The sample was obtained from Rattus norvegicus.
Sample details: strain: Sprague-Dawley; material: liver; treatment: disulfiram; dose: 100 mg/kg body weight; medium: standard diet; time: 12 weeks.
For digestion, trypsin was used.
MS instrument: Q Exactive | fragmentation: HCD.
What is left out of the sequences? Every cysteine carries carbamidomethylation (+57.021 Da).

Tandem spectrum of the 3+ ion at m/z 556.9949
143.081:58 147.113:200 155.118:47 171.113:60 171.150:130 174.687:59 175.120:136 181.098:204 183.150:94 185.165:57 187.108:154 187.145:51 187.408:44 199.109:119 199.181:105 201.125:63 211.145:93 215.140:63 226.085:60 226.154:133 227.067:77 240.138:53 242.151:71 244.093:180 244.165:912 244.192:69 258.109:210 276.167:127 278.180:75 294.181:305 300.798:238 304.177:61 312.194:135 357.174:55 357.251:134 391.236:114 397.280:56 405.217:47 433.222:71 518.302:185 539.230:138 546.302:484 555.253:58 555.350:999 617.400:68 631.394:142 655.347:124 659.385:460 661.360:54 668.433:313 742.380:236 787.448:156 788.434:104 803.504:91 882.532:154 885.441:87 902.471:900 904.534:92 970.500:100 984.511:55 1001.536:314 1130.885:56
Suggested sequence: FREILQDVLPTLPK
Conf.: 0.99
Molecular formula: C78H129N19O21 | Calculated mass: 1667.9610 Da | Bonds covered: 11 of 13 | Protein match: SEC14-like lipid binding 4 (Sec14l4, D3ZUU8) | Measured neutral mass: 1667.963 Da
Peak identities: y1 at 147.113; y2 at 244.165; y3 at 357.251; y5 at 555.350; y5 2+ at 278.180; y6 at 668.433; y8 at 882.532; b2 at 304.177; b3 at 433.222; b4 at 546.302; b5 at 659.385; b6 at 787.448; b7 at 902.471; b8 at 1001.536; y2-H2O at 226.154; b7-NH3 at 885.441; b8-NH3 at 984.511; a5 at 631.394; internal PT-CO at 171.113; internal PT-H2O at 181.098; internal LP-CO at 183.150; internal TL-CO at 187.145; internal PT at 199.109; internal LP at 211.145; internal TL at 215.140; internal LQ at 242.151; internal QD at 244.093; internal LPT-H2O at 294.181; internal LPT at 312.194; internal LQD at 357.174